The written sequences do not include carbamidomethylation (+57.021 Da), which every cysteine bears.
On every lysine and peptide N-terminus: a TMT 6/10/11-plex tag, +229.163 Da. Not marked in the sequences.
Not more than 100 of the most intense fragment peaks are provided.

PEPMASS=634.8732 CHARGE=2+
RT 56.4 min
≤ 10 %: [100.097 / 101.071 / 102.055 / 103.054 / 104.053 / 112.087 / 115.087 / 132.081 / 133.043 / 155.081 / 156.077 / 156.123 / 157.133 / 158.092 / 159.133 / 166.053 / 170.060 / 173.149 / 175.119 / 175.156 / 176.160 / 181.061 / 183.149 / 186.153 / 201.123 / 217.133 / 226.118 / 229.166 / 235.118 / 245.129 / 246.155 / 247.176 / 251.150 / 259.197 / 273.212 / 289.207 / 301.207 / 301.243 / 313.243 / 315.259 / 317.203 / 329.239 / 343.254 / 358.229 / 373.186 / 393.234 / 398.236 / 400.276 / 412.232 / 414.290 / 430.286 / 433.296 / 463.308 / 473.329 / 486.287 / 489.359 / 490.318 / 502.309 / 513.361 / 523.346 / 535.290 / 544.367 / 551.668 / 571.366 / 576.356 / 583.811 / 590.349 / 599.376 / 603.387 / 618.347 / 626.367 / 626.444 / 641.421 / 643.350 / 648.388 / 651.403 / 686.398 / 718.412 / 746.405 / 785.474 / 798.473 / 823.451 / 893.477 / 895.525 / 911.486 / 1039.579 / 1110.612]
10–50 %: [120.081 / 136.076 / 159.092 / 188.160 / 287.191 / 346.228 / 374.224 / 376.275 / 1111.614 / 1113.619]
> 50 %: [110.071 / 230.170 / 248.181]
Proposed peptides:
#1 GSPFQFK (probable)
Mods: only the fixed ones
Precursor error: -0.9 ppm
Matched intensity: 36%
From protein: peptidylprolyl isomerase (LOC100707584, A0A669C5Y8)
Species: Oreochromis niloticus
What each peak is: y1 at 376.28, y2 at 523.35, y3 at 651.40, y4 at 798.47, y5 at 895.53, b1 at 287.19, b2 at 374.22, b4 at 618.35, b5 at 746.41, b6 at 893.48, a1 at 259.20, a2 at 346.23, a4 at 590.35, a5 at 718.41, precursor-NH3^2 at 626.37, int. PFQ at 373.19, Q immonium at 101.07, F immonium at 120.08, tag ion at 230.17

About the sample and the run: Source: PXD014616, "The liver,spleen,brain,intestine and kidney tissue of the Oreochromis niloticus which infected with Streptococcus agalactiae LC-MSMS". Organism(s): Oreochromis niloticus niloticus. Sample conditions: fraction: 10. Digestion enzyme: trypsin. Measured on Q Exactive (HCD).